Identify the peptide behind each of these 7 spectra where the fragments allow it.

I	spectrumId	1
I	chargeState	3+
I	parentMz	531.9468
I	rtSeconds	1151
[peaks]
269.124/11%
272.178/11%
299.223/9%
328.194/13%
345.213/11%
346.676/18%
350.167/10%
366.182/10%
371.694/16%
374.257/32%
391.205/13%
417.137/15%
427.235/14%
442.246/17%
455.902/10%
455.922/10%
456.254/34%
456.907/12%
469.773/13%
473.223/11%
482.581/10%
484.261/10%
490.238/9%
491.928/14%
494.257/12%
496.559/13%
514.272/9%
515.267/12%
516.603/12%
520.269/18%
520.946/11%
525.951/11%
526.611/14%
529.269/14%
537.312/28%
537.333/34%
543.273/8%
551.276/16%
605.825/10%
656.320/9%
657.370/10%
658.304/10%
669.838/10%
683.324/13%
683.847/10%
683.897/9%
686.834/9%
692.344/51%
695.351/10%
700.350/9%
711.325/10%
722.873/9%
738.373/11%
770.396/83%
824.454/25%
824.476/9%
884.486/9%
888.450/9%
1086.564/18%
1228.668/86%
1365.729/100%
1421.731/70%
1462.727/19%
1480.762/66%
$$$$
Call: no confident match

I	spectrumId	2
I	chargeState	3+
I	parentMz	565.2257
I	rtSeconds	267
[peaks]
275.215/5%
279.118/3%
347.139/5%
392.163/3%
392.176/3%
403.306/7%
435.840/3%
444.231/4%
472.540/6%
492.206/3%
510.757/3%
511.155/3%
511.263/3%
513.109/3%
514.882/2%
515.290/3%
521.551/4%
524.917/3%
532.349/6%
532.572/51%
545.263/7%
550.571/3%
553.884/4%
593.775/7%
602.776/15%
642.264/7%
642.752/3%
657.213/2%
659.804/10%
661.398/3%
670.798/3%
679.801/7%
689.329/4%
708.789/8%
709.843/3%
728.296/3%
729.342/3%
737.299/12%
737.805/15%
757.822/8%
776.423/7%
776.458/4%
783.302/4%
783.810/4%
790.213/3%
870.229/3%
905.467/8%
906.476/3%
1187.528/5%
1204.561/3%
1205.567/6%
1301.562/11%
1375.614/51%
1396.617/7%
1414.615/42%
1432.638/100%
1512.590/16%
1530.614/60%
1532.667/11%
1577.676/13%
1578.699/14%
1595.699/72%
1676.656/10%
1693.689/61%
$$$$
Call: YGGNDS[Phospho]DEDEEKKK, confident
Order not shown by the fragments: D5-S6
Annotation: y3 at 403.31, y4 at 532.35, y5 at 661.40, y6 at 776.42, y7 at 905.47, y8²⁺ at 510.76, y11²⁺ at 708.79, y12²⁺ at 737.30, y13 at 1530.61, b4 at 392.16, y7-H2O²⁺ at 444.23, y9-H3PO4²⁺ at 545.26, y10-H3PO4²⁺ at 602.78, y11-H3PO4²⁺ at 659.80, y12-H3PO4 at 1375.61, y12-H2O²⁺ at 728.30, y13-H3PO4 at 1432.64, y13-H2O at 1512.59, p-H3PO4³⁺ at 532.57, p at 1693.69, internal-EEKK at 515.29, y8²⁺ 13C at 511.26, y12²⁺ 13C at 737.81, y7 13C at 906.48

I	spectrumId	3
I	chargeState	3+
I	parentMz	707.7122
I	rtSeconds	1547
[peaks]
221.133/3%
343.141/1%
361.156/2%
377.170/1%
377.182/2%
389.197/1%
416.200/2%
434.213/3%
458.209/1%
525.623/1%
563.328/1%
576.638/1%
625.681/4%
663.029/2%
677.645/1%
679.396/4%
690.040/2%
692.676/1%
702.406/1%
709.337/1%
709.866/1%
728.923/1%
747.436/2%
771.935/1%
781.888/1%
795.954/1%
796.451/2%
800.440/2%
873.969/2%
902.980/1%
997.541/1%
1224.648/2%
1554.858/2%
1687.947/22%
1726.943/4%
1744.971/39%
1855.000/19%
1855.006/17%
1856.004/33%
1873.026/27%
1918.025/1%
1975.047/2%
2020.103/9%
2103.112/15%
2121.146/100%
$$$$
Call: TFQGPPHGIQVERDK[Carbamidomethyl]LNK, unlikely; TFQGPPH[Carbamidomethyl]GIQVERDKLNK, unlikely
The fragments leave the site open.
Annotation (first sequence): y13²⁺ at 795.95, y14 at 1687.95, y15 at 1744.97, y16 at 1873.03, y17 at 2020.10, b3 at 377.18, b4 at 434.21, b14²⁺ at 781.89, b17 at 1975.05, y15-H2O at 1726.94, y16-H2O at 1855.00, y16-NH3 at 1856.00, b4-H2O at 416.20, a2 at 221.13, p at 2121.15, internal-GPPH at 389.20, y13²⁺ 13C at 796.45

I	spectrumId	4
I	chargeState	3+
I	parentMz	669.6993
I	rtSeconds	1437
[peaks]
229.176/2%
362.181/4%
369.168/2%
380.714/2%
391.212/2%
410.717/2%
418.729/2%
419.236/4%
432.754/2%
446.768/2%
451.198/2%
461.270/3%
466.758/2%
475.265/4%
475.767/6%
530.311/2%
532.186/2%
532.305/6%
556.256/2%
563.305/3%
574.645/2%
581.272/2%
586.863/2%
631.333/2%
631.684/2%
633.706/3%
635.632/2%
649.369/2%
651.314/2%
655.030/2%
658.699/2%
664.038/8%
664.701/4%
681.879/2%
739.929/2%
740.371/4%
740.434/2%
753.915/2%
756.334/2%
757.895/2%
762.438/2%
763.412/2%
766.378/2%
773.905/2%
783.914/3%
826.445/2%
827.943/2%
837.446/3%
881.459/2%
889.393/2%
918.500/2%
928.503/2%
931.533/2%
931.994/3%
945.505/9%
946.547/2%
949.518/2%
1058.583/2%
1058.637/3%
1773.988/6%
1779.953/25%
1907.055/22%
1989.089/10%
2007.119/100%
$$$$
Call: VKEGDH[Carbamidomethyl]IIIGQC[Carbamidomethyl]RPLSK, unlikely; VKEGDH[Carbamidomethyl]LIIGQC[Carbamidomethyl]RPLSK, unlikely
The sequence fits with Ile and with Leu.
Annotation (first sequence): y6²⁺ at 380.71, y8 at 945.51, y9 at 1058.58, y12²⁺ at 739.93, y15 at 1779.95, b6²⁺ at 362.18, b7²⁺ at 418.73, b8 at 949.52, b8²⁺ at 475.27, b15 at 1773.99, y15-H2O²⁺ at 881.46, b8-NH3²⁺ at 466.76, b13-NH3²⁺ at 773.91, p-NH3³⁺ at 664.04, y12²⁺ 13C at 740.43

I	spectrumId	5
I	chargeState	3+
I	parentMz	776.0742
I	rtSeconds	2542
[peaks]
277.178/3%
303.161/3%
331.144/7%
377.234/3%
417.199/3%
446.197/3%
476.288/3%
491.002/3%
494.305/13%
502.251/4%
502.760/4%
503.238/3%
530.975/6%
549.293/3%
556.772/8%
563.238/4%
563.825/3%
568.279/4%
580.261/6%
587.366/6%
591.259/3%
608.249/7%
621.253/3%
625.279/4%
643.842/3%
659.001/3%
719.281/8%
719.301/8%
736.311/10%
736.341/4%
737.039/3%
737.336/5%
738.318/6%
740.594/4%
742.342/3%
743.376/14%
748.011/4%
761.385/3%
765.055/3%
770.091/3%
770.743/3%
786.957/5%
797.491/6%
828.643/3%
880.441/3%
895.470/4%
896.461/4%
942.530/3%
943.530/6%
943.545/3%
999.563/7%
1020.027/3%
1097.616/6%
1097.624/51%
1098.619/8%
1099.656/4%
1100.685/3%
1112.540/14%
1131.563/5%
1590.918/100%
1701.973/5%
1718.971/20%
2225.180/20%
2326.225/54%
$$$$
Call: C[Carbamidomethyl]GINYQPPTVVPGGDLAK[Carbamidomethyl]VQR, unlikely
Annotation: y4 at 587.37, y8 at 943.53, y10 at 1097.62, y15 at 1590.92, y16 at 1718.97, b3 at 331.14, b5 at 608.25, b6 at 736.31, y15-H2O²⁺ at 786.96, b6-NH3 at 719.28, b10-H2O at 1112.54, a5 at 580.26

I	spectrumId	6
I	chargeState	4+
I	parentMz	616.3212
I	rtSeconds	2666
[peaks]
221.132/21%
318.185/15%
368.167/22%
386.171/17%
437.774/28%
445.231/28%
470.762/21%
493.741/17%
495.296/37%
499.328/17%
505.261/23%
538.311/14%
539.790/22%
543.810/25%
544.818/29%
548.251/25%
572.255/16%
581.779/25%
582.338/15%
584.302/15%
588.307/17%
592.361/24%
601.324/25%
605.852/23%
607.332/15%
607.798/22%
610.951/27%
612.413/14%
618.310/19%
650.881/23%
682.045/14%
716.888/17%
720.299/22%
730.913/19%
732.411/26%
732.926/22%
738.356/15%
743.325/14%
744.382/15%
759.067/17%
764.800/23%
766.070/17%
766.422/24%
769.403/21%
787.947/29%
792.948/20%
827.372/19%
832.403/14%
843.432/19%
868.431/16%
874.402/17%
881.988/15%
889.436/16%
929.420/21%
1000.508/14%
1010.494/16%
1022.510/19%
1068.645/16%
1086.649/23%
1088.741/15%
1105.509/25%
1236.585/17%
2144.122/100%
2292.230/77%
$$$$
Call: [Carbamidomethyl]-LFTFHADIC[Carbamidomethyl]TLPDTEKQIKK, unlikely
Annotation: y7²⁺ at 437.77, y8²⁺ at 495.30, y9²⁺ at 543.81, y11²⁺ at 650.88, y17²⁺ at 1022.51, b2 at 318.19, b7 at 889.44, b9²⁺ at 581.78, y4-NH3 at 499.33

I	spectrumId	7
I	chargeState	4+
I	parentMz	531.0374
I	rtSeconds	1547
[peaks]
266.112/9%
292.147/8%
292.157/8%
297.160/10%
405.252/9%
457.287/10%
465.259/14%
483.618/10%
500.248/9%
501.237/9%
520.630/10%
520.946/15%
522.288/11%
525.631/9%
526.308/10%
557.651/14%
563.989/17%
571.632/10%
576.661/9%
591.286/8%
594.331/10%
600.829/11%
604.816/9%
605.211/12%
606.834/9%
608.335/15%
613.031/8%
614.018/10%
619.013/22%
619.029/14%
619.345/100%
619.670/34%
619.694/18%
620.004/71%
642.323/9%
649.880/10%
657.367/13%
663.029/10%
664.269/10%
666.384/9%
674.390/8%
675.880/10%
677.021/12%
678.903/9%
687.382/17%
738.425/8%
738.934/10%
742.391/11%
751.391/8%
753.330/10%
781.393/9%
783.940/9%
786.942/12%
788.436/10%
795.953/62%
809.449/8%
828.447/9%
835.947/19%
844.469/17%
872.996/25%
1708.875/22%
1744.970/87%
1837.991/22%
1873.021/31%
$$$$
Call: TFQGPPHGIQVERDK[Carbamidomethyl]LNK, unlikely; TFQGPPHGIQVERD[Carbamidomethyl]KLNK, unlikely
The fragments leave the site open.
Annotation (first sequence): y5 at 674.39, y11²⁺ at 678.90, y13²⁺ at 795.95, y14²⁺ at 844.47, y15 at 1744.97, y15²⁺ at 873.00, y16 at 1873.02, y5-NH3 at 657.37, y12-H2O²⁺ at 738.43, y13-H2O²⁺ at 786.94, y14-NH3²⁺ at 835.95, internal-VERD at 500.25

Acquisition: The sample was obtained from Arabidopsis thaliana. The study seeks proteins that interact with the kinase BSK1 in Arabidopsis. The sample: material: seedlings; time: 10 days; extract: anti-GFP immunoprecipitation. enzyme=trypsin. Fragmentation: CID; instrument: timsTOF Pro.